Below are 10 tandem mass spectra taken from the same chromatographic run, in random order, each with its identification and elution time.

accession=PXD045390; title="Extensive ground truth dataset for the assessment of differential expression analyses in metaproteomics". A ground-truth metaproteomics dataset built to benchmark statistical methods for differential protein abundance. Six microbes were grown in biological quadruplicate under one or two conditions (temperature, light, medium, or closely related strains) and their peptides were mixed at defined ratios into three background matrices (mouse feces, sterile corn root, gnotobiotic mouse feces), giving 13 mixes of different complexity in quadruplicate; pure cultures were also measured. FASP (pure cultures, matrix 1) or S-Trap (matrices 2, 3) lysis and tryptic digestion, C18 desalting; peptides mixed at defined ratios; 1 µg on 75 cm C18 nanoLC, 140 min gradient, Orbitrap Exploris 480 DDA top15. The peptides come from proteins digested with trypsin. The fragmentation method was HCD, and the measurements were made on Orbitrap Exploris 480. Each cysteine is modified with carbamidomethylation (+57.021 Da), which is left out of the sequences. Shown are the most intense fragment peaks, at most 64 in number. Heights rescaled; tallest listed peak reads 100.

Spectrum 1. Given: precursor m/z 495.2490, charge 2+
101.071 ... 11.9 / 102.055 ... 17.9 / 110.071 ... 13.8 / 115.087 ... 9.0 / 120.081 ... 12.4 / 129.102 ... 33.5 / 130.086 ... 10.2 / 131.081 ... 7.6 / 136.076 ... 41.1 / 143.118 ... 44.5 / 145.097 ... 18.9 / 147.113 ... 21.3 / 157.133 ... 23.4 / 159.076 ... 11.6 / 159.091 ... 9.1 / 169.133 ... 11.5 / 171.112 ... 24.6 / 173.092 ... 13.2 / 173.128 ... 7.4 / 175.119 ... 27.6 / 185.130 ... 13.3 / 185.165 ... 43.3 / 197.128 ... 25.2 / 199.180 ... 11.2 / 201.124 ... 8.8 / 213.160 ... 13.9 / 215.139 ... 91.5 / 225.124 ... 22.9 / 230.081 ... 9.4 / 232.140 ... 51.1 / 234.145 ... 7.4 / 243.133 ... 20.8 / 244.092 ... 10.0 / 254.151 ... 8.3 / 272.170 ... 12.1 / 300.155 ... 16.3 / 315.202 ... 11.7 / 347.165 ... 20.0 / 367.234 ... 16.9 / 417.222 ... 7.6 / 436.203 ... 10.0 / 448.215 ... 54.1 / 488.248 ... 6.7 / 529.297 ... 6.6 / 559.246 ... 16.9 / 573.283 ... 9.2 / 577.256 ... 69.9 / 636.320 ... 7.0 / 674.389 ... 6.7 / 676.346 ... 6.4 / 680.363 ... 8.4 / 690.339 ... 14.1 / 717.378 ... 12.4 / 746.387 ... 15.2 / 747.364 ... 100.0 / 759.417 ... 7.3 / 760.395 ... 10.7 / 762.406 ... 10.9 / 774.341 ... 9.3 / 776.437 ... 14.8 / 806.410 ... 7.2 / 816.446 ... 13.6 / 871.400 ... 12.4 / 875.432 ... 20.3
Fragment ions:
m/z 747.364: y7
m/z 215.139: a2
m/z 577.256: y5
m/z 448.215: y4
m/z 232.140: y2
m/z 143.118: LG-CO internal
m/z 175.119: y1
m/z 171.112: LG internal
m/z 225.124: b2-H2O
m/z 243.133: b2
m/z 347.165: y3
m/z 102.055: a1
m/z 559.246: y5-H2O
m/z 300.155: b3
m/z 690.339: y6
Likeliest peptide: ELGLETN(deam)GR
Probability correct: 99%
Elution time: 59.9 minutes

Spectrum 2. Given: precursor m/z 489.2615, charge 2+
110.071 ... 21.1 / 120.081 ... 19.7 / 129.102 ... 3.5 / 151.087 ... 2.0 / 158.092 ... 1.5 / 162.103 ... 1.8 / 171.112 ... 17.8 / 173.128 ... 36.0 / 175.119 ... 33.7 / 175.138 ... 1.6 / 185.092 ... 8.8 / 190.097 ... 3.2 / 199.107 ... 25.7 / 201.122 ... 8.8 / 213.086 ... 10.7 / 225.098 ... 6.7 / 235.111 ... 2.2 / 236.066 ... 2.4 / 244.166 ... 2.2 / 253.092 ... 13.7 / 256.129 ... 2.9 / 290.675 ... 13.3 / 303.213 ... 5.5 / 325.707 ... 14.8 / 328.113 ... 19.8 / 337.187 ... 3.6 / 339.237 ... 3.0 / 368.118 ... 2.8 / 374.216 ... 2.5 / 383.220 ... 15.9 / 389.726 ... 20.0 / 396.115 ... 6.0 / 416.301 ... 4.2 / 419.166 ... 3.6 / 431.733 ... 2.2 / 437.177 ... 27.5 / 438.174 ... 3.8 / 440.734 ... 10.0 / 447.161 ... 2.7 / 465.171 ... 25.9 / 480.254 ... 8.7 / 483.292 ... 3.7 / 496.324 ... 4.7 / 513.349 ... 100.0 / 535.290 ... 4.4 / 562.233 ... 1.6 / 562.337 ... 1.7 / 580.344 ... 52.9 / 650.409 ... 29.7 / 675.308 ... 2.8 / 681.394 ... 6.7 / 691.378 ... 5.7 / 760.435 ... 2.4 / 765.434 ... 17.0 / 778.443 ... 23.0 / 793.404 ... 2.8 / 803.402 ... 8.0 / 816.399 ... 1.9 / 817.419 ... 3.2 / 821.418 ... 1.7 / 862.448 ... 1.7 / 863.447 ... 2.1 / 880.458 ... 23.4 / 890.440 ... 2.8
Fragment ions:
m/z 513.349: y4
m/z 175.119: y1
m/z 650.409: y5
m/z 437.177: a4
m/z 465.171: b4
m/z 880.458: y7
m/z 110.071: Imm-H
m/z 328.113: b3
m/z 765.434: y6
m/z 383.220: y6^2
m/z 325.707: y5^2
m/z 253.092: DH internal
m/z 213.086: b2
m/z 440.734: y7^2
m/z 185.092: a2
m/z 480.254: prec-H2O^2
m/z 803.402: b7
m/z 225.098: DH-CO internal
m/z 303.213: y2
m/z 496.324: y4-NH3
m/z 416.301: y3
m/z 339.237: PLK internal
m/z 368.118: DDH internal
m/z 675.308: b6
m/z 447.161: b4-H2O
m/z 374.216: y6-H2O^2
m/z 431.733: y7-H2O^2
m/z 862.448: y7-H2O
m/z 158.092: y1-NH3
Likeliest peptide: PDDHPLKR
Probability correct: 99%
Elution time: 57.7 minutes

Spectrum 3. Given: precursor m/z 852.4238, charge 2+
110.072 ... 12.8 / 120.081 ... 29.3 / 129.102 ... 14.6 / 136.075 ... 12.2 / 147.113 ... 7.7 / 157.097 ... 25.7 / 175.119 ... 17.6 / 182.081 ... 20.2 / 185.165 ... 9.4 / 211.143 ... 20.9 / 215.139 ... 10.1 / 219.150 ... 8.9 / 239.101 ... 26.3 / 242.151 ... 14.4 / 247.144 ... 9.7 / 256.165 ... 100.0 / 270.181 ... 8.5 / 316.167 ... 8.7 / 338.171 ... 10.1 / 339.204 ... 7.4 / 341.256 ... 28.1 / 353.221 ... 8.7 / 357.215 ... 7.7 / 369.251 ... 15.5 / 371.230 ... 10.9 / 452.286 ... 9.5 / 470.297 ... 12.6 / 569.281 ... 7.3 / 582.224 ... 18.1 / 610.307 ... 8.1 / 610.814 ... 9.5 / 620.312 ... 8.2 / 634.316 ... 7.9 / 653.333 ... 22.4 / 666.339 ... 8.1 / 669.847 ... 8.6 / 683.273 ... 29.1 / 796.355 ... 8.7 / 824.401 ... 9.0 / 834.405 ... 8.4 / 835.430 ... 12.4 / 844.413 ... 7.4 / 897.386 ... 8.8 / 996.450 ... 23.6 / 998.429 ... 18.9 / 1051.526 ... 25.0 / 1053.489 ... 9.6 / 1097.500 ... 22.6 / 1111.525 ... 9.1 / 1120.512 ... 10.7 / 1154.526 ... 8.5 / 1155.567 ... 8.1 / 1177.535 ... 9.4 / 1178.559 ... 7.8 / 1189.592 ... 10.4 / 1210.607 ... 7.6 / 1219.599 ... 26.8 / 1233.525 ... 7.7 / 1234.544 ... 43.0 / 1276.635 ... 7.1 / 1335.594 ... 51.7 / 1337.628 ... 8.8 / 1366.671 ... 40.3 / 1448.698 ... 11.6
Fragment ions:
m/z 256.165: b3
m/z 1335.594: y14
m/z 1234.544: y13
m/z 1366.671: b15
m/z 120.081: Imm-F
m/z 341.256: a4
m/z 1219.599: b14
m/z 239.101: y2
m/z 157.097: b2
m/z 1051.526: b12
m/z 653.333: y6
m/z 182.081: y1
m/z 369.251: b4
m/z 129.102: a2
m/z 110.072: Imm-H
m/z 470.297: b5
m/z 136.075: Imm-Y
m/z 1448.698: y15
m/z 371.230: GVIT internal
m/z 1120.512: y11
m/z 215.139: IT internal
m/z 338.171: y3
m/z 247.144: FV internal
m/z 452.286: b5-H2O
m/z 610.814: b14^2+i
m/z 1177.535: y12
m/z 219.150: FV-CO internal
m/z 316.167: PAF internal
m/z 270.181: GVI internal
m/z 610.307: b14^2
Likeliest peptide: VGVITGGGSGHEPAFVGY
Probability correct: 99%
Elution time: 89.1 minutes

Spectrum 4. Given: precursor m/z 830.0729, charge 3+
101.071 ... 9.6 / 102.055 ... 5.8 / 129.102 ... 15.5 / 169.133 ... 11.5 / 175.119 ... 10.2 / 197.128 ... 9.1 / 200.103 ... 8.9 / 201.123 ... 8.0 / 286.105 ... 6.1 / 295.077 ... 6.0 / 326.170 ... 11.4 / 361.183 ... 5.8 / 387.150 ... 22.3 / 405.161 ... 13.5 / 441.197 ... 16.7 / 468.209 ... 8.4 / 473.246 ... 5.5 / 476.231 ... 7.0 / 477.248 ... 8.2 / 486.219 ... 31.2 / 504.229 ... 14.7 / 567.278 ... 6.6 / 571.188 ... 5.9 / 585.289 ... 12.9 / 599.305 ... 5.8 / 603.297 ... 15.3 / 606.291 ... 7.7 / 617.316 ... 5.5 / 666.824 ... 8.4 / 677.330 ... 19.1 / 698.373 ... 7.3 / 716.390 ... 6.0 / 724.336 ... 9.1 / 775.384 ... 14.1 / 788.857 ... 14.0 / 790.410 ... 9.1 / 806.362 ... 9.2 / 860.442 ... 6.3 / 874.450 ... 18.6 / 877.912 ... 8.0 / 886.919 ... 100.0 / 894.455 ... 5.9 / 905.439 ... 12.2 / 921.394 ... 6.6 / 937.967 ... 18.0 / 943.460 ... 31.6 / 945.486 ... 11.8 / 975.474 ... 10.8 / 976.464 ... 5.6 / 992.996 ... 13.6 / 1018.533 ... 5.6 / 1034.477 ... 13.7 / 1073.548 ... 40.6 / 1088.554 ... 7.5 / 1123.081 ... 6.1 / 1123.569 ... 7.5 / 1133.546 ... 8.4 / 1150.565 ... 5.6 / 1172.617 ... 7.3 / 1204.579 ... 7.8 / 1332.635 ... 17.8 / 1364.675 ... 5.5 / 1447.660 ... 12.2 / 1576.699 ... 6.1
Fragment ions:
m/z 886.919: y17^2
m/z 943.460: y18^2
m/z 486.219: b5-H2O
m/z 387.150: b4-H2O
m/z 1332.635: y13
m/z 441.197: PVEN(deam) internal
m/z 603.297: b6
m/z 504.229: b5
m/z 788.857: y15^2
m/z 1034.477: y9
m/z 992.996: y19^2
m/z 405.161: b4
m/z 585.289: b6-H2O
m/z 1447.660: y14
m/z 169.133: PV-CO internal
m/z 326.170: PVE internal
m/z 175.119: y1
m/z 806.362: y7
m/z 724.336: y14^2
m/z 197.128: PV internal
m/z 200.103: GAA internal
m/z 666.824: y13^2
m/z 1133.546: y10
m/z 877.912: y17-H2O^2
m/z 201.123: TV internal
m/z 1204.579: y11
m/z 698.373: b7-H2O
m/z 476.231: a5
m/z 921.394: y8
m/z 567.278: y10^2
m/z 1576.699: y15
m/z 286.105: b3-H2O
m/z 716.390: b7
m/z 361.183: y3
m/z 102.055: Imm-E
Likeliest peptide: SSETVVLPVEN(deam)GAAVLDSDKDADR
Probability correct: 99%
Elution time: 96.8 minutes

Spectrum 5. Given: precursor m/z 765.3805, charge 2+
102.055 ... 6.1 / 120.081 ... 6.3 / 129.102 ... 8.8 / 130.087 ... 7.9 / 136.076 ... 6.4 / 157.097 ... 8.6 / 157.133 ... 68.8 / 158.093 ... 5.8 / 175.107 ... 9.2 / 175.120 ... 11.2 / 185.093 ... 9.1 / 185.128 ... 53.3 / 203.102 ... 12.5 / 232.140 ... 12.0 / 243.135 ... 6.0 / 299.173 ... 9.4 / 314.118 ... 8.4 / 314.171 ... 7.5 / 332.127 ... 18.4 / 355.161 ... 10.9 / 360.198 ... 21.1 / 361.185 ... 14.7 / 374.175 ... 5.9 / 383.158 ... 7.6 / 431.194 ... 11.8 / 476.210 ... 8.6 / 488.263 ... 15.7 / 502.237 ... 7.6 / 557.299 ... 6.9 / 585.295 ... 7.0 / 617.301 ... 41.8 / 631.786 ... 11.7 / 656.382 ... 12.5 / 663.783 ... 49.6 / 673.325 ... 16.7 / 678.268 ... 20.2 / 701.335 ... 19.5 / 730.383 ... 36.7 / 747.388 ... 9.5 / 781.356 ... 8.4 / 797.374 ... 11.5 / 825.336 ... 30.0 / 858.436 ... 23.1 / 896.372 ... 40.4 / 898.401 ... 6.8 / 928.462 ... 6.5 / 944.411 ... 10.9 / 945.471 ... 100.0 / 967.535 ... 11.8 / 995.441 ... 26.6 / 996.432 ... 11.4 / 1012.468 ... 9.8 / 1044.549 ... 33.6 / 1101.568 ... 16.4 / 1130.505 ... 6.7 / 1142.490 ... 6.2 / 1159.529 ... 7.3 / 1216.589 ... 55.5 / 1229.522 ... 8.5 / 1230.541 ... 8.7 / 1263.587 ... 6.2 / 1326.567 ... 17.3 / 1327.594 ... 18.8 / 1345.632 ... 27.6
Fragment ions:
m/z 945.471: y9
m/z 157.133: a2
m/z 1216.589: y12
m/z 185.128: b2
m/z 617.301: y6
m/z 730.383: y7
m/z 1044.549: y10
m/z 1345.632: y13
m/z 858.436: y8
m/z 360.198: y4
m/z 673.325: y13^2
m/z 1101.568: y11
m/z 488.263: y5
m/z 232.140: y2
m/z 175.120: y1
m/z 129.102: GV-CO internal
m/z 157.097: GV internal
m/z 314.171: b3
m/z 585.295: b6
m/z 928.462: y9-NH3
m/z 102.055: Imm-E
m/z 243.135: LE internal
m/z 158.093: y1-NH3
Likeliest peptide: ALEN(deam)GVSQIEQGAGR
Probability correct: 99%
Elution time: 67.7 minutes

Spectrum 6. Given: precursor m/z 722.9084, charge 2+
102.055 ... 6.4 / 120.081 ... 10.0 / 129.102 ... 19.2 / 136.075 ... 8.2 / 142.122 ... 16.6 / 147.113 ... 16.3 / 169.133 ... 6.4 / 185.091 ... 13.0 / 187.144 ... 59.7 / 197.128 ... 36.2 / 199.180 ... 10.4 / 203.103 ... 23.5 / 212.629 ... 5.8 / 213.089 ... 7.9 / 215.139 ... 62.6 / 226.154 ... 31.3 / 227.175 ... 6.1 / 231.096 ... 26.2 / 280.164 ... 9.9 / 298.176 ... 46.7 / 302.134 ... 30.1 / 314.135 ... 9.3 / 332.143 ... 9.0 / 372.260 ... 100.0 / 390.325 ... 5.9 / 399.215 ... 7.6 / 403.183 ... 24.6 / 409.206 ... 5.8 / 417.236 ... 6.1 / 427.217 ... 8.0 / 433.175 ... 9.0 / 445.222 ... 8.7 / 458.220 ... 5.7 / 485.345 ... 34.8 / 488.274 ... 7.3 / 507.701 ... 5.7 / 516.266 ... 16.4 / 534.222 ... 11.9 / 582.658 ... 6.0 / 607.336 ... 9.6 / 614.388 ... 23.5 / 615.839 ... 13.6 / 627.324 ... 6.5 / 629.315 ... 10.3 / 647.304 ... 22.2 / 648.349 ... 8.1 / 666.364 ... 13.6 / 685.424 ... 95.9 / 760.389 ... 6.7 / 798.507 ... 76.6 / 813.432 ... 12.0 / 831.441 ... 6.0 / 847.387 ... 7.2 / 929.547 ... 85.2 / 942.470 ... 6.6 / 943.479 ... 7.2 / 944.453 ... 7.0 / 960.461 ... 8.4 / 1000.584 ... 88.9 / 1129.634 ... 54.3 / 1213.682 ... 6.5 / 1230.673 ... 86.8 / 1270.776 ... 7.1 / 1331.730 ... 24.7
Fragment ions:
m/z 372.260: y3
m/z 685.424: y6
m/z 1000.584: y9
m/z 1230.673: y11
m/z 929.547: y8
m/z 798.507: y7
m/z 215.139: b2
m/z 187.144: a2
m/z 1129.634: y10
m/z 298.176: b3-H2O
m/z 197.128: b2-H2O
m/z 485.345: y4
m/z 226.154: PK internal
m/z 302.134: TEA internal
m/z 231.096: TE internal
m/z 1331.730: y12
m/z 403.183: TTEA internal
m/z 614.388: y5
m/z 203.103: TT internal
m/z 647.304: b6
m/z 129.102: y1-H2O
m/z 516.266: b5
m/z 147.113: y1
m/z 666.364: y12^2
m/z 615.839: y11^2
m/z 185.091: TT-H2O internal
m/z 314.135: TTE-H2O internal
m/z 332.143: TTE internal
m/z 433.175: TEAM internal
m/z 445.222: b4
m/z 960.461: b9
m/z 427.217: b4-H2O
m/z 213.089: TE-H2O internal
m/z 943.479: b9-H2O+i
m/z 760.389: b7
m/z 942.470: b9-H2O
m/z 102.055: Imm-E
m/z 417.236: a4
Likeliest peptide: ITTEAMIAELPKK
Probability correct: 99%
Elution time: 130.5 minutes

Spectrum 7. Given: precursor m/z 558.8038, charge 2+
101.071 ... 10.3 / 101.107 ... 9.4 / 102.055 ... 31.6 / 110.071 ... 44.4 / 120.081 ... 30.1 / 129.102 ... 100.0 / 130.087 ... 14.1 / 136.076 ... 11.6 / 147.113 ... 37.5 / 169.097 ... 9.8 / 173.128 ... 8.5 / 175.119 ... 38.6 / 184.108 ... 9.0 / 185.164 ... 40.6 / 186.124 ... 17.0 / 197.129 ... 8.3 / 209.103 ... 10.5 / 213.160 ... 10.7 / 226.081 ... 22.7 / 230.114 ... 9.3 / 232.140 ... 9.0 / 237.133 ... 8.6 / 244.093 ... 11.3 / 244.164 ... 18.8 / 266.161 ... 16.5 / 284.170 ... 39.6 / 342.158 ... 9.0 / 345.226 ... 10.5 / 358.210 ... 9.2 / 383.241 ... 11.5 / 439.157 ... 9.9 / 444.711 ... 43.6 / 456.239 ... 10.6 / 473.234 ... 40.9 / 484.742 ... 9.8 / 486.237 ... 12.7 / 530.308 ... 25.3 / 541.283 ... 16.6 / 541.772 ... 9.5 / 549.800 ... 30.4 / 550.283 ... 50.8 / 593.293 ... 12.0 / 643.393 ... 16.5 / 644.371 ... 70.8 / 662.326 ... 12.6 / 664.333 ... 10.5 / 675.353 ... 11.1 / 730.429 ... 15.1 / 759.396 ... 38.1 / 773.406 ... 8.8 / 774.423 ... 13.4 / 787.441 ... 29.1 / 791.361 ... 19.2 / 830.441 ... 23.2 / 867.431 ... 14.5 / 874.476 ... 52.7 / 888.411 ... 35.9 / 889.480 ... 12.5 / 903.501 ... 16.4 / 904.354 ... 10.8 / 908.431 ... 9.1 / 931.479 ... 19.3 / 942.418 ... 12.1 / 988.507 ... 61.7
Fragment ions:
m/z 644.371: y6
m/z 988.507: y10
m/z 550.283: prec-NH3^2
m/z 473.234: b5
m/z 175.119: y1
m/z 759.396: y7
m/z 102.055: Imm-E
m/z 549.800: prec-H2O^2
m/z 830.441: y8
m/z 931.479: y9
m/z 186.124: b2
m/z 486.237: y10-NH3^2
m/z 244.093: AN(deam)G internal
m/z 345.226: y3
m/z 169.097: b2-NH3
m/z 101.107: a1
m/z 230.114: GTA internal
m/z 358.210: b4
m/z 232.140: y2
Likeliest peptide: KGTAN(deam)GLELGR
Probability correct: 99%
Elution time: 44.2 minutes

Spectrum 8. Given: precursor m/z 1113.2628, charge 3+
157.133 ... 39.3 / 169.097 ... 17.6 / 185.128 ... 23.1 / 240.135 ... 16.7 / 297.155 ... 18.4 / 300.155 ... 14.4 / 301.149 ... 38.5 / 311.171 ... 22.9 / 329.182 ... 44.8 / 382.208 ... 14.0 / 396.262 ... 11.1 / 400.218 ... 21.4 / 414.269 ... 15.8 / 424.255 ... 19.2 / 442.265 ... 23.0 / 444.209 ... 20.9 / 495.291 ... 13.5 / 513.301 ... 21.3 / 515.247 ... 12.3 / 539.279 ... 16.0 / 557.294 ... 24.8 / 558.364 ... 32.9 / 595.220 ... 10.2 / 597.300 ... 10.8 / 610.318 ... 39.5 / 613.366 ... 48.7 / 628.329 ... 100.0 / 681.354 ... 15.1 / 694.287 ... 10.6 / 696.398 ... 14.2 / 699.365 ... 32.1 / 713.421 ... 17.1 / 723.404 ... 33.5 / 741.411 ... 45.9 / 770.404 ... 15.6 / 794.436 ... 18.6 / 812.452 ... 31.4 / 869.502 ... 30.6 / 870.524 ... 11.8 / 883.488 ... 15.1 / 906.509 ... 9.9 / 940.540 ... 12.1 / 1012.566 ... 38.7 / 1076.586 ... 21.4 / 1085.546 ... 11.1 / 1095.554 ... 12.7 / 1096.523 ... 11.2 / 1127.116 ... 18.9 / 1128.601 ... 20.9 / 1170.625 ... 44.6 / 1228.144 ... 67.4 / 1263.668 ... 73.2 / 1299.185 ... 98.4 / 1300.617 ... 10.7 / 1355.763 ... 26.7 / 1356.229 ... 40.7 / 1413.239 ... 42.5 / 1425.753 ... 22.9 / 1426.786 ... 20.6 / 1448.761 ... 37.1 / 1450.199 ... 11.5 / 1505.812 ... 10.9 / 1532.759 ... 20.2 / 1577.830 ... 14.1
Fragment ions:
m/z 628.329: b7
m/z 1299.185: y25^2
m/z 1263.668: y24^2
m/z 1228.144: y23^2
m/z 741.411: b8
m/z 329.182: b4
m/z 1170.625: y22^2
m/z 1413.239: y27^2
m/z 610.318: b7-H2O
m/z 157.133: a2
m/z 1012.566: y18^2
m/z 1448.761: y28^2
m/z 723.404: b8-H2O
m/z 558.364: y5
m/z 812.452: b9
m/z 869.502: y8
m/z 185.128: b2
m/z 442.265: b5
m/z 311.171: b4-H2O
m/z 1076.586: y20^2
m/z 513.301: b6
m/z 424.255: b5-H2O
m/z 1127.116: y21^2
m/z 794.436: b9-H2O
m/z 169.097: AP internal
m/z 713.421: a8
m/z 414.269: a5
m/z 883.488: b10
m/z 300.155: LAD internal
m/z 495.291: b6-H2O
m/z 940.540: y9
m/z 1085.546: b12
m/z 906.509: y16^2
Likeliest peptide: AIGSLADIAAN(deam)STGAPDQTRPYLLAPVDLQAVK
Probability correct: 99%
Elution time: 119.3 minutes

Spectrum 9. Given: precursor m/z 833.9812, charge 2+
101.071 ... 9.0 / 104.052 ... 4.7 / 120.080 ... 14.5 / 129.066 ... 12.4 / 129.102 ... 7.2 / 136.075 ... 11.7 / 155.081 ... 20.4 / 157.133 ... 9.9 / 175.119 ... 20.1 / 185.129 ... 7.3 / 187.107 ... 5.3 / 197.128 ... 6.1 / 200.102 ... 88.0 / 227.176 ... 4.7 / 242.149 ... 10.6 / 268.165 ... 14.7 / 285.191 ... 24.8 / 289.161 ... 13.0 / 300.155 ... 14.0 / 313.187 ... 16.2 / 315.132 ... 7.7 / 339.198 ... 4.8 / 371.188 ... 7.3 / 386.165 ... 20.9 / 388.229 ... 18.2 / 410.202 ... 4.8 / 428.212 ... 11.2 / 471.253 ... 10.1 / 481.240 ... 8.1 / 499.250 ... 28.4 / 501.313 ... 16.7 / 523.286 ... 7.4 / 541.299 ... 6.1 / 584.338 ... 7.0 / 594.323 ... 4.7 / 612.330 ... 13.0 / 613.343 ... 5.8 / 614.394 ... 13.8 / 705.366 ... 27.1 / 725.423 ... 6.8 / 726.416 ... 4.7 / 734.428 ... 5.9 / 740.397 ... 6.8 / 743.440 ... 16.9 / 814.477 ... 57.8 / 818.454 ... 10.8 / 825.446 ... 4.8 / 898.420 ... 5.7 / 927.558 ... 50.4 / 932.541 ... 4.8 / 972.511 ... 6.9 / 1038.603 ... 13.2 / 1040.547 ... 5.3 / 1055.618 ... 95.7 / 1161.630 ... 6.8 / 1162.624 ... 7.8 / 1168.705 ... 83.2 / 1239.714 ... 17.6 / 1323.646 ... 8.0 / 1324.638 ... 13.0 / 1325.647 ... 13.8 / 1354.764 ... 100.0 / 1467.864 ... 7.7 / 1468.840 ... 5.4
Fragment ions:
m/z 1354.764: y12
m/z 1055.618: y9
m/z 200.102: b3
m/z 1168.705: y10
m/z 814.477: y7
m/z 927.558: y8
m/z 499.250: b6
m/z 285.191: a4
m/z 175.119: y1
m/z 388.229: y3
m/z 743.440: y6
m/z 501.313: y4
m/z 313.187: b4
m/z 300.155: ALN(deam) internal
m/z 614.394: y5
m/z 612.330: b7
m/z 289.161: y2
m/z 129.066: b2
m/z 428.212: b5
m/z 242.149: IQ internal
m/z 471.253: a6
m/z 157.133: AL-CO internal
m/z 101.071: a2
m/z 481.240: b6-H2O
m/z 185.129: AL internal
m/z 584.338: a7
m/z 725.423: y6-H2O
m/z 740.397: b8
m/z 734.428: y13^2
m/z 410.202: b5-H2O
m/z 227.176: LL internal
m/z 726.416: y6-NH3
m/z 594.323: b7-H2O
Likeliest peptide: GAALN(deam)AIQIAELLVNR
Probability correct: 99%
Elution time: 126.7 minutes

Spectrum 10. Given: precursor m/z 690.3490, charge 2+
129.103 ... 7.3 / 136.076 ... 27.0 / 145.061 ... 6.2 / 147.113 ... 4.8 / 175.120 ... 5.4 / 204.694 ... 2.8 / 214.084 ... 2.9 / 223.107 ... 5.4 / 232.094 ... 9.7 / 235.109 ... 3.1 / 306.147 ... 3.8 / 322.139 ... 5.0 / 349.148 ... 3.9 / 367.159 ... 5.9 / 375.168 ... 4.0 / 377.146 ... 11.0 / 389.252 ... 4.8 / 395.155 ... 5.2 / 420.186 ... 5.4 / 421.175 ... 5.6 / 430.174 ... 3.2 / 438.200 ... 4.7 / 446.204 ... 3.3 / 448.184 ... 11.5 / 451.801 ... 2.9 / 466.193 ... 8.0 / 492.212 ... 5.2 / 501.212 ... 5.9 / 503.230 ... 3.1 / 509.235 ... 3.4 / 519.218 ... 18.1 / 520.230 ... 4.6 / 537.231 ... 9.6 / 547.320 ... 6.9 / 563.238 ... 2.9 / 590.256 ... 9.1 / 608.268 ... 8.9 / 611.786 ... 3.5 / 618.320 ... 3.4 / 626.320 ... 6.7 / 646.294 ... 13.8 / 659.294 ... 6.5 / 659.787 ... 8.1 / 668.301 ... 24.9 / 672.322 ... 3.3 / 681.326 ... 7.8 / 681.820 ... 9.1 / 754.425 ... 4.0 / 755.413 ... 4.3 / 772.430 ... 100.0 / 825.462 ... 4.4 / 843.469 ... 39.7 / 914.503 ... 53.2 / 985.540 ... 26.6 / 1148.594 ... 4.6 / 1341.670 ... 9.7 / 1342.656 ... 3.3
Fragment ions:
m/z 772.430: y7
m/z 914.503: y9
m/z 843.469: y8
m/z 136.076: Imm-Y
m/z 985.540: y10
m/z 519.218: b6-H2O
m/z 448.184: b5-H2O
m/z 377.146: b4-H2O
m/z 232.094: b3
m/z 537.231: b6
m/z 590.256: b7-H2O
m/z 608.268: b7
m/z 466.193: b5
m/z 129.103: y1-H2O
m/z 547.320: y5
m/z 145.061: b2
m/z 367.159: a4
m/z 395.155: b4
m/z 322.139: SYA internal
m/z 389.252: y3
m/z 147.113: y1
m/z 438.200: a5
m/z 1148.594: y11
m/z 825.462: y8-H2O
m/z 755.413: y7-NH3
m/z 754.425: y7-H2O
m/z 306.147: YAA internal
m/z 618.320: y12^2
m/z 509.235: a6
m/z 235.109: YA internal
m/z 214.084: b3-H2O
Likeliest peptide: SGSYAAAPQGTNKK
Probability correct: 99%
Elution time: 37.0 minutes